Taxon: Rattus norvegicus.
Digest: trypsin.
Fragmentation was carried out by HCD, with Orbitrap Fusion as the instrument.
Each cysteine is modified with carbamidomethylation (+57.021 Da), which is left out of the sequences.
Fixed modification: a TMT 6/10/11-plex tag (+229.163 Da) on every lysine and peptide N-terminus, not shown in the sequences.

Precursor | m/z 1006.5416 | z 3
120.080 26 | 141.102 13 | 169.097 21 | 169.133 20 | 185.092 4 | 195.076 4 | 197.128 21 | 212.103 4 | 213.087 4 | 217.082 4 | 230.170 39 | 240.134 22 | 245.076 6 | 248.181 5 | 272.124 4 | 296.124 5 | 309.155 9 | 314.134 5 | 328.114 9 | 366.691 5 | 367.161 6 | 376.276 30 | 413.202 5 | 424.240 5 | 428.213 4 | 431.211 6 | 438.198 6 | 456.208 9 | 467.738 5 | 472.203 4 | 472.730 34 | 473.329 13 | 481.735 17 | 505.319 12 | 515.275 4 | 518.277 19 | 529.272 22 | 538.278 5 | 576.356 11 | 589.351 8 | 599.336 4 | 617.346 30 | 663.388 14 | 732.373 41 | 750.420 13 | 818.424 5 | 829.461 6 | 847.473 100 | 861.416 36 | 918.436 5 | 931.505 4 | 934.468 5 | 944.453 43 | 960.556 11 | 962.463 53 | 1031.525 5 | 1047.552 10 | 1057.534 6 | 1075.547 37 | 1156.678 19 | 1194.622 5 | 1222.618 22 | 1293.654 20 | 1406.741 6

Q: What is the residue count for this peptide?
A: Number of residues: 26.

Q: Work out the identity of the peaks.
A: {"376.28": "y1 +K", "505.32": "y2 +E", "576.36": "y3 +A", "663.39": "y4 +S", "750.42": "y5 +S", "847.47": "y6 +P", "424.24": "y6++", "960.56": "y7 +I", "1156.68": "y9 +PV", "518.28": "b4", "617.35": "b5 +V", "732.37": "b6 +D", "861.42": "b7 +E", "962.46": "b8 +T", "1075.55": "b9 +L", "1222.62": "b10 +F", "1293.65": "b11 +A", "1406.74": "b12 +L", "829.46": "y6-H2O", "599.34": "b5-H2O", "944.45": "b8-H2O", "1057.53": "b9-H2O", "589.35": "a5", "934.47": "a8", "1047.55": "a9", "1194.62": "a10", "141.10": "PA-CO internal", "169.10": "PA internal", "169.13": "PV-CO internal", "185.09": "PS internal", "197.13": "PV internal", "217.08": "SE internal", "240.13": "PAA internal", "245.08": "DE internal", "272.12": "PSS internal", "296.12": "SEP-H2O internal", "314.13": "SEP internal", "413.20": "SEPV internal", "456.21": "PAASE internal", "472.20": "PSSAE internal", "120.08": "imm(F)", "230.17": "intact tag"}

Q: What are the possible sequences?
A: GSGSVDETLFALPAASEPVIPSSAEK, 99%

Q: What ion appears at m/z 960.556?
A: m/z 960.556 represents y7, namely the last 7 residues (IPSSAEK), charge 1+.

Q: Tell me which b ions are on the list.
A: b4, b5, b6, b7, b8, b9, b10, b11 and b12.

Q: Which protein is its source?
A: Reticulon-4 (Rtn4, Q9JK11), residues 168 to 193.

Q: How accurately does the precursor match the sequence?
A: We calculate m/z 1006.5410, so the error is +0.6 ppm.